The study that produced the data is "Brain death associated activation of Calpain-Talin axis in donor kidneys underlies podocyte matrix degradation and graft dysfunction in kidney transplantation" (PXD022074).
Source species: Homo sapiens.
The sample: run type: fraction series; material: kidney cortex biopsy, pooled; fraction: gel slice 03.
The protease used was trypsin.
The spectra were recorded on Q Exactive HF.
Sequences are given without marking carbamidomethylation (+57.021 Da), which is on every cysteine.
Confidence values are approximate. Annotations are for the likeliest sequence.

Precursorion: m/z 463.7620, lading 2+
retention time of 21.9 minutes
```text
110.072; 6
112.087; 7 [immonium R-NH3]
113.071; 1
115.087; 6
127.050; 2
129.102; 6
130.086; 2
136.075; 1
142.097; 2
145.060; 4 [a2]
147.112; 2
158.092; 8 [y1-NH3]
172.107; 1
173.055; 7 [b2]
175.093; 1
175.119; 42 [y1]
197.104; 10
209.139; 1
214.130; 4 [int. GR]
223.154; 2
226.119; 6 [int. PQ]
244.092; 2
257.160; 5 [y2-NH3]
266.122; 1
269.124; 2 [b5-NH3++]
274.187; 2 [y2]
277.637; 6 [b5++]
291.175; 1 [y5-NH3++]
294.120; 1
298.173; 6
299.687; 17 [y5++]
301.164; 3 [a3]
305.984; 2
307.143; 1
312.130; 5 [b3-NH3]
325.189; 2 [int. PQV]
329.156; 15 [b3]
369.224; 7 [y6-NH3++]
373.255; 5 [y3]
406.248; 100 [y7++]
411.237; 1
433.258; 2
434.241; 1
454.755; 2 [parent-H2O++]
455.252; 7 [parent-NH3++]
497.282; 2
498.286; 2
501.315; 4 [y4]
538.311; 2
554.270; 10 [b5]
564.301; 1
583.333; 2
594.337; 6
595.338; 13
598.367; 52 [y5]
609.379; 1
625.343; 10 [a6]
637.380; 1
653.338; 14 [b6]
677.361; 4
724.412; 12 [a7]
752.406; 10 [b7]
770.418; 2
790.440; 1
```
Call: DGRPQVVR
How sure: near certain, 99%
Alternatives: none
Mods: none
Elemental formula: C38H67N15O12
Calculated monoisotopic mass: 925.5094 Da
Precursor error: +0.1 ppm
Bond coverage: 7 of 7
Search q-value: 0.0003
Protein: Tenascin-X (TNXB, P22105)
Organism: Homo sapiens
Order not shown by the fragments: none